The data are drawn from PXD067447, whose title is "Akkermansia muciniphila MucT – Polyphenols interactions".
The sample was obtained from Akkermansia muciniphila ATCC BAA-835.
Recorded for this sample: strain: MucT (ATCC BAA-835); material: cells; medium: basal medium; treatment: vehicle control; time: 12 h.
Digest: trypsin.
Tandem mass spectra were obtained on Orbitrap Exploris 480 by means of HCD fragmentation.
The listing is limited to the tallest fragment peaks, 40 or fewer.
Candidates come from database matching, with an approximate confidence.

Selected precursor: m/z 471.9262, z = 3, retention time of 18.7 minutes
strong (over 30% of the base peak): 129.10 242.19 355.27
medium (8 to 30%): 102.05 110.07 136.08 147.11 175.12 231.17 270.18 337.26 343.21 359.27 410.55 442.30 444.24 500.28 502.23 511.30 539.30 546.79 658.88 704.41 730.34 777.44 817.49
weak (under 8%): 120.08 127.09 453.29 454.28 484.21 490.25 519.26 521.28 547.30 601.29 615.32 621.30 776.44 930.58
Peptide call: REESVEIEPVVK [probable, 90%]
Calculated monoisotopic mass: 1412.7511 Da | Mass error: +4.0 ppm | Bonds covered: 6 of 11 | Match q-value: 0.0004 | From protein: Hyalurononglucosaminidase (Amuc_0052, B2ULA9) | Residues: 438-449 | Organism: Akkermansia muciniphila
Matched peaks: 129.10 y1-18; 502.23 b4; 442.30 y4; 147.11 y1; 102.05 imm E; 500.28 y9(2+); 730.34 b6; 601.29 b5; 484.21 b4-18